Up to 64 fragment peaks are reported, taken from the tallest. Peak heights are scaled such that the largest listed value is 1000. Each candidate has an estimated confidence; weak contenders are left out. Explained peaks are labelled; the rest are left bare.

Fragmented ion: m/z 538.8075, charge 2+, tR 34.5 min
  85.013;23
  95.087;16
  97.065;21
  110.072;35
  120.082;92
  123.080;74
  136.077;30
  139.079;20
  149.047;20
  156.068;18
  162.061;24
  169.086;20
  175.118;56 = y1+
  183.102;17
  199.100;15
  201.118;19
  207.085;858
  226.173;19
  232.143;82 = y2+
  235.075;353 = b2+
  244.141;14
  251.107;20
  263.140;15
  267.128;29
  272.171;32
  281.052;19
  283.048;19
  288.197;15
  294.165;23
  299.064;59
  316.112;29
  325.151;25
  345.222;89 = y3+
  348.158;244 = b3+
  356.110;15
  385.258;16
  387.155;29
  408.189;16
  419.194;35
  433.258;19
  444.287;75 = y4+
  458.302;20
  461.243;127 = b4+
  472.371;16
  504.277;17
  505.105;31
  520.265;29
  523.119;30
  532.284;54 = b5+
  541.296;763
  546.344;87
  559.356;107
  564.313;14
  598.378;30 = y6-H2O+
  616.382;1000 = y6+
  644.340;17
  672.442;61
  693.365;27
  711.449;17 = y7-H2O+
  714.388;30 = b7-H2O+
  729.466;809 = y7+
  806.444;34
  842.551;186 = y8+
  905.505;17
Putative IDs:
- M[Dioxidation]ALLATVLGR [85%]
- none of these [15%]
Mass error: -5.1 ppm
Bond coverage: 8 of 9
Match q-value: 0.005
Source protein: Multifunctional protein CAD (CAD, P27708)
Residues: 2215-2224
Taxon: Homo sapiens
Precursor neutral mass: 1075.600 Da

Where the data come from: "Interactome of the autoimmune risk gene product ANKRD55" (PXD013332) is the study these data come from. The sample was sourced from Homo sapiens. Sample details: strain: HEK293; material: cells; genotype: overexpression of FLAG-ANKRD55 isoform 001; extract: total protein extract, FLAG immunoprecipitate; method: nanoLC-MS/MS, LTQ Orbitrap XL, DDA CID. Enzyme: trypsin. Fragmentation technique: CID.